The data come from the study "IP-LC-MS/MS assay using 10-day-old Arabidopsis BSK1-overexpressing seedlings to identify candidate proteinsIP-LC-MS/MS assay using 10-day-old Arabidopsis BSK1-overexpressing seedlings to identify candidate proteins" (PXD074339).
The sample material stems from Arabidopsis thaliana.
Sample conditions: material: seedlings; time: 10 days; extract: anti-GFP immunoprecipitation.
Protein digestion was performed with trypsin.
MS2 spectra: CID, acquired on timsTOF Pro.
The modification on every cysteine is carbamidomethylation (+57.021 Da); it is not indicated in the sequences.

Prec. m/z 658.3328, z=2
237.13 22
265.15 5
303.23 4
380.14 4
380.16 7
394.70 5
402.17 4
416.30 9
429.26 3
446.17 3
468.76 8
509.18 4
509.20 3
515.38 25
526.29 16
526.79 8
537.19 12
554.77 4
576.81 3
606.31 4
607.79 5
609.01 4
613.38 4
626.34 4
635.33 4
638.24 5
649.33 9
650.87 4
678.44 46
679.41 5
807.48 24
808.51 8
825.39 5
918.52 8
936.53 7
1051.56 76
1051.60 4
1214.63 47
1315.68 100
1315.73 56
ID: TYDEEYVLKR
Posterior probability: 99%
Competing matches: none
Calculated mass: 1314.6456 Da | Precursor error: +4.2 ppm | Protein: (thale cress) hypothetical protein (AXX17_At3g07450, A0A384LA38) | Residues: 111-120 | Taxon: Arabidopsis thaliana | Precursor neutral mass: 1314.651 Da
Explained peaks:
237.13 22 unassigned
265.15 5 unassigned
303.23 4 unassigned
380.14 4 b3
380.16 7 unassigned
394.70 5 unassigned
402.17 4 unassigned
416.30 9 y3
429.26 3 unassigned
446.17 3 unassigned
468.76 8 y7^2
509.18 4 b4
509.20 3 unassigned
515.38 25 y4
526.29 16 y8^2
526.79 8 unassigned
537.19 12 int(YDEE)
554.77 4 unassigned
576.81 3 unassigned
606.31 4 unassigned
607.79 5 unassigned
609.01 4 unassigned
613.38 4 unassigned
626.34 4 unassigned
635.33 4 unassigned
638.24 5 b5
649.33 9 p-H2O^2
650.87 4 unassigned
678.44 46 y5
679.41 5 unassigned
807.48 24 y6
808.51 8 unassigned
825.39 5 unassigned
918.52 8 y7-H2O
936.53 7 y7
1051.56 76 y8
1051.60 4 unassigned
1214.63 47 y9
1315.68 100 unassigned
1315.73 56 unassigned